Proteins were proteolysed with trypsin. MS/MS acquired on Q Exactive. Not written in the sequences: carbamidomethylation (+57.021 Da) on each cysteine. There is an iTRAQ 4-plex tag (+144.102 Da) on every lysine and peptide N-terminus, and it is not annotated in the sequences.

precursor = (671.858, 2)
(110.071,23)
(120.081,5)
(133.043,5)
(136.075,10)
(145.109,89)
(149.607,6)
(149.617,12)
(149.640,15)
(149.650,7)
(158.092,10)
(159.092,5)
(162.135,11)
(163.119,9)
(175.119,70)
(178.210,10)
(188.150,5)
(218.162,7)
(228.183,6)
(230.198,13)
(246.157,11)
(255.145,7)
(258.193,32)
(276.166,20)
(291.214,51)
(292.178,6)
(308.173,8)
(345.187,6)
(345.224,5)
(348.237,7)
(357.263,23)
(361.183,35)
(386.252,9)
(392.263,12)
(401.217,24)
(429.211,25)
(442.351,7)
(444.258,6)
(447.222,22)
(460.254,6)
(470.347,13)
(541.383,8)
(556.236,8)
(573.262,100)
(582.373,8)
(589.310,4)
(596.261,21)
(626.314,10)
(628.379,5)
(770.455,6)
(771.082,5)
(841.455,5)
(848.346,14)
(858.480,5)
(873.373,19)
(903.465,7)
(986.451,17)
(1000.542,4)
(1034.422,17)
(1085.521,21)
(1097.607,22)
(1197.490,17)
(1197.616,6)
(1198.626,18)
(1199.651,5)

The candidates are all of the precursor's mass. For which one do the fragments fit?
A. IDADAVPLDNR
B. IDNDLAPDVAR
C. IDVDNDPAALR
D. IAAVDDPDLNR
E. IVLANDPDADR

Option: E; peptide: IVLANDPDADR.

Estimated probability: 99%
Peak identities:
| m/z | ion |
|---|---|
| 175.119 | y1 |
| 361.183 | y3 |
| 573.262 | y5 |
| 873.373 | y8 |
| 986.451 | y9 |
| 1085.521 | y10 |
| 258.193 | b1 |
| 357.263 | b2 |
| 470.347 | b3 |
| 541.383 | b4 |
| 770.455 | b6 |
| 158.092 | y1-NH3 |
| 556.236 | y5-NH3 |
| 230.198 | a1 |
| 442.351 | a3 |
| 145.109 | intact tag |